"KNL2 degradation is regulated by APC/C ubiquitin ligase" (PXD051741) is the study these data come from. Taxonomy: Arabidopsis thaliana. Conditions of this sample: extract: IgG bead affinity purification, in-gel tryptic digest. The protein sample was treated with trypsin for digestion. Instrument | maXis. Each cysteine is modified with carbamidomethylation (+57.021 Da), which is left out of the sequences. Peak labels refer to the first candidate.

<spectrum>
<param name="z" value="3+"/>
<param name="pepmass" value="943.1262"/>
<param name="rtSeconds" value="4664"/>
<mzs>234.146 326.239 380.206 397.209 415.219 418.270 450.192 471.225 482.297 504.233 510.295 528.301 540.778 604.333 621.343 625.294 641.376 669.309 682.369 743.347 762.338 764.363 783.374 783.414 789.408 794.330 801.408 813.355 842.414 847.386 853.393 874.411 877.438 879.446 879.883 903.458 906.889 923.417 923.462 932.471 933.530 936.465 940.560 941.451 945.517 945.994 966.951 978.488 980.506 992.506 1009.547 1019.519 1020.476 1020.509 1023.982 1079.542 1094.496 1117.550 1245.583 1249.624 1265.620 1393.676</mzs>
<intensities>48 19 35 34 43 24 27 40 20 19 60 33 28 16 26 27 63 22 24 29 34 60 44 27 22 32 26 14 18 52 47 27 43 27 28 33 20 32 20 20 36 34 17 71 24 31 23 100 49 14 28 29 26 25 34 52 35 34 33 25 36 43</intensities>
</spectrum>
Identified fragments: 234.146 = y2 +SK; 418.270 = y4 +LA; 604.333 = y6 +DA; 764.363 = y7 +C; 877.438 = y8 +L; 978.488 = y9 +T; 1079.542 = y10 +T; 1265.620 = y11 +W; 1393.676 = y12 +Q; 415.219 = b4; 528.301 = b5 +L; 641.376 = b6 +L; 801.408 = b7 +C; 397.209 = b4-H2O; 510.295 = b5-H2O; 783.414 = b7-H2O
Candidates: {"ETLALLCTFAQGEQWTTLCDALASK": "99%"}
Share of listed intensity explained: 34%
Bond coverage: 13 of 24
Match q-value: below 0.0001
Observed mass: 2826.357 Da
Order not fixed by the main ion series: E1-A4, T8-E13, D20-A21, L22-A23, S24-K25